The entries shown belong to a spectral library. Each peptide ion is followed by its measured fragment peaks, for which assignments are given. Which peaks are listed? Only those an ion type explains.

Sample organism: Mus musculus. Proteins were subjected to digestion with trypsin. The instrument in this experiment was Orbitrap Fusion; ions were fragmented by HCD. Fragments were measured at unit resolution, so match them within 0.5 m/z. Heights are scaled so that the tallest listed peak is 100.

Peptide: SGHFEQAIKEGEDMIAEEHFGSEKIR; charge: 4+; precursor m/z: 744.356
1. mz 175.2 intensity 20.1 (y1)
2. mz 282.2 intensity 33.0 (b3)
3. mz 288.3 intensity 12.8 (y2)
4. mz 379.4 intensity 8.4 (b7++)
5. mz 416.4 intensity 8.7 (y3)
6. mz 429.3 intensity 15.8 (b4)
7. mz 487.5 intensity 33.2 (y8++)
8. mz 564.4 intensity 21.1 (b10++)
9. mz 652.2 intensity 40.5 (y11++)
10. mz 689.5 intensity 44.6 (y6)
11. mz 757.3 intensity 47.0 (b7)
12. mz 836.6 intensity 51.6 (y7)
13. mz 872.3 intensity 77.6 (b16++)
14. mz 898.8 intensity 100.0 (y23+++)
15. mz 924.7 intensity 70.7 (y16++)
16. mz 989.2 intensity 68.5 (y17++)
17. mz 1053.3 intensity 47.4 (y18++)
18. mz 1102.6 intensity 8.6 (y9)
19. mz 1110.5 intensity 7.4 (b10-NH3)
20. mz 1231.7 intensity 7.5 (y10)
21. mz 1302.5 intensity 10.1 (y11)
22. mz 1303.6 intensity 7.6 (y11 13C)
Match probability: 0.99